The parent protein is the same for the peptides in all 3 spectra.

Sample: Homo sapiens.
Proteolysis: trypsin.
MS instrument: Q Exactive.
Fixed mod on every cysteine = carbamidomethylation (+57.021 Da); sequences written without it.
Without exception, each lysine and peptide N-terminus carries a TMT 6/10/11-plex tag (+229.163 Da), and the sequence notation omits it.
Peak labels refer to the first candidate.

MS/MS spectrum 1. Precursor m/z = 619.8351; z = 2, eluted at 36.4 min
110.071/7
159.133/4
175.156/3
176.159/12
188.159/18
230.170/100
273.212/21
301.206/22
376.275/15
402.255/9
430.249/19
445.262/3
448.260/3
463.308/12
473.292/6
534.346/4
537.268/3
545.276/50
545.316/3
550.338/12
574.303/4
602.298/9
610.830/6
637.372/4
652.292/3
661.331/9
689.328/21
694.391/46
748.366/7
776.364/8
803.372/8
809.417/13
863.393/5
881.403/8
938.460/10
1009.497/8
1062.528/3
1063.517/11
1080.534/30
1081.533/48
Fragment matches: 376.275: y1 | 463.308: y2 | 550.338: y3 | 637.372: y4 | 694.391: y5 | 809.417: y6 | 938.460: y7 | 301.206: b1 | 430.249: b2 | 545.276: b3 | 602.298: b4 | 689.328: b5 | 776.364: b6 | 863.393: b7 | 273.212: a1 | 402.255: a2 | 574.303: a4 | 661.331: a5 | 748.366: a6 | 610.830: p-H2O^2 | 230.170: cleaved tag
Peptide matches:
1) AEDGSSSK: 0.99

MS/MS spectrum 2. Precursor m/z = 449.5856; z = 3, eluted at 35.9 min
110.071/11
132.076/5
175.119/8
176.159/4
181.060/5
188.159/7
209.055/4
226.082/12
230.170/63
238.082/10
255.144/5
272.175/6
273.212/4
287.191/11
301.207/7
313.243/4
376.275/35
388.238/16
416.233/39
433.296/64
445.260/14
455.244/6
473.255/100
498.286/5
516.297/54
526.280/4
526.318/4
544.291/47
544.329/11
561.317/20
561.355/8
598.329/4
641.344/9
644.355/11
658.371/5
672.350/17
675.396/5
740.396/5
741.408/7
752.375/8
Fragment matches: 376.275: y1 | 433.296: y2 | 561.355: y3 | 675.396: y4 | 287.191: b1 | 416.233: b2 | 473.255: b3 | 544.291: b4 | 672.350: b5 | 544.329: y3-NH3 | 658.371: y4-NH3 | 455.244: b3-H2O | 526.280: b4-H2O | 388.238: a2 | 445.260: a3 | 516.297: a4 | 644.355: a5 | 230.170: cleaved tag
Peptide matches:
1) GEGAQNQGK: 0.99

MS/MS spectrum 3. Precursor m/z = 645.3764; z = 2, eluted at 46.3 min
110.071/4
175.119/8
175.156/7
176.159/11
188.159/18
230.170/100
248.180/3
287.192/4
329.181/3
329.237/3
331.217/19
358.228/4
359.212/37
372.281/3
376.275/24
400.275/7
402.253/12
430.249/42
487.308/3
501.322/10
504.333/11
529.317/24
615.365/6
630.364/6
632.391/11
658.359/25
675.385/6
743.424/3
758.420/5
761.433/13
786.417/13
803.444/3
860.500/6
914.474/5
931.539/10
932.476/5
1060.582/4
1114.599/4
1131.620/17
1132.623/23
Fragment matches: 376.275: y1 | 504.333: y2 | 632.391: y3 | 761.433: y4 | 860.500: y5 | 931.539: y6 | 359.212: b1 | 430.249: b2 | 529.317: b3 | 658.359: b4 | 786.417: b5 | 914.474: b6 | 487.308: y2-NH3 | 615.365: y3-NH3 | 743.424: y4-H2O | 331.217: a1 | 402.253: a2 | 501.322: a3 | 630.364: a4 | 758.420: a5 | 230.170: cleaved tag
Peptide matches:
1) EAVEQQK: 0.99

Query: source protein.
Ribosome-binding protein 1 (RRBP1, Q9P2E9).

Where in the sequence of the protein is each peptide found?
GEGAQNQGK (322-330), EAVEQQK (1008-1014), AEDGSSSK (1398-1405).

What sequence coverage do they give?
2% of the protein: 24 of 1410 residues.